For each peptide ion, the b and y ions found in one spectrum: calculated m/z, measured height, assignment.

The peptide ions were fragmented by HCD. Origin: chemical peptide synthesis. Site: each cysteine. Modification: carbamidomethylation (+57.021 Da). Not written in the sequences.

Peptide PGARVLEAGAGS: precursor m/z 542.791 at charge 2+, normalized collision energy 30
• 106.050 → 19 = y(1);
• 155.081 → 7 = b(2);
• 163.071 → 63 = y(2);
• 226.119 → 1 = b(3);
• 234.108 → 9 = y(3);
• 291.130 → 12 = y(4);
• 297.690 → 3 = b(6)^2+;
• 362.167 → 10 = y(5);
• 362.211 → 30 = b(7)^2+;
• 382.220 → 5 = b(4);
• 397.730 → 31 = b(8)^2+;
• 426.240 → 100 = b(9)^2+;
• 461.759 → 62 = b(10)^2+;
• 490.270 → 39 = b(11)^2+;
• 491.210 → 5 = y(6);
• 594.372 → 22 = b(6);
• 604.294 → 2 = y(7);
• 723.415 → 44 = b(7);
• 794.452 → 38 = b(8);
• 851.473 → 86 = b(9);
• 859.463 → 2 = y(9);
• 922.510 → 70 = b(10);
• 930.500 → 3 = y(10);
• 979.532 → 14 = b(11);
• 987.522 → 9 = y(11)

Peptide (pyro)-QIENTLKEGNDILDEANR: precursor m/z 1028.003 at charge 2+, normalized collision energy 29
• 175.119 → 15 = y(1);
• 225.123 → 7 = b(2);
• 289.162 → 8 = y(2);
• 354.166 → 9 = b(3);
• 360.199 → 24 = y(3);
• 468.209 → 12 = b(4);
• 489.242 → 71 = y(4);
• 569.257 → 97 = b(5);
• 604.269 → 29 = y(5);
• 682.341 → 9 = b(6);
• 687.336 → 43 = y(12)^2+;
• 717.353 → 28 = y(6);
• 743.878 → 19 = y(13)^2+;
• 794.402 → 17 = y(14)^2+;
• 830.437 → 39 = y(7);
• 851.424 → 21 = y(15)^2+;
• 915.945 → 11 = y(16)^2+;
• 939.478 → 34 = b(8);
• 945.464 → 17 = y(8);
• 996.500 → 7 = b(9);
• 1059.506 → 14 = y(9);
• 1110.543 → 6 = b(10);
• 1116.528 → 100 = y(10);
• 1225.570 → 16 = b(11);
• 1245.571 → 95 = y(11);
• 1338.654 → 5 = b(12);
• 1373.666 → 60 = y(12);
• 1451.738 → 2 = b(13);
• 1486.750 → 15 = y(13);
• 1566.765 → 12 = b(14);
• 1587.797 → 4 = y(14);
• 1695.807 → 2 = b(15);
• 1701.840 → 2 = y(15)

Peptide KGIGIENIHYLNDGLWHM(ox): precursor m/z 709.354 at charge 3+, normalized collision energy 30
• 166.053 → 69 = y(1);
• 186.124 → 11 = b(2);
• 299.208 → 14 = b(3);
• 303.112 → 74 = y(2);
• 356.229 → 4 = b(4);
• 469.313 → 9 = b(5);
• 481.775 → 100 = b(9)^2+;
• 489.191 → 21 = y(3);
• 563.306 → 44 = b(10)^2+;
• 582.761 → 3 = y(9)^2+;
• 598.356 → 6 = b(6);
• 619.848 → 21 = b(11)^2+;
• 651.290 → 17 = y(10)^2+;
• 659.297 → 21 = y(5);
• 676.870 → 41 = b(12)^2+;
• 712.399 → 14 = b(7);
• 734.383 → 23 = b(13)^2+;
• 762.894 → 31 = b(14)^2+;
• 774.324 → 7 = y(6);
• 819.436 → 40 = b(15)^2+;
• 825.483 → 54 = b(8);
• 829.375 → 7 = y(13)^2+;
• 888.367 → 20 = y(7);
• 912.476 → 17 = b(16)^2+;
• 914.428 → 14 = y(15)^2+;
• 962.542 → 17 = b(9);
• 970.970 → 3 = y(16)^2+;
• 999.481 → 26 = y(17)^2+;
• 1001.451 → 20 = y(8);
• 1164.514 → 19 = y(9);
• 1301.573 → 4 = y(10)

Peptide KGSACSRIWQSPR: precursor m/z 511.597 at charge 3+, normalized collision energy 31
• 175.119 → 2 = y(1);
• 186.124 → 2 = b(2);
• 272.172 → 1 = y(2);
• 359.204 → 2 = y(3);
• 487.262 → 2 = y(4);
• 515.283 → 3 = y(8)^2+;
• 595.298 → 4 = y(9)^2+;
• 630.817 → 5 = y(10)^2+;
• 631.309 → 4 = b(11)^2+;
• 673.342 → 2 = y(5);
• 674.333 → 20 = y(11)^2+;
• 702.844 → 100 = y(12)^2+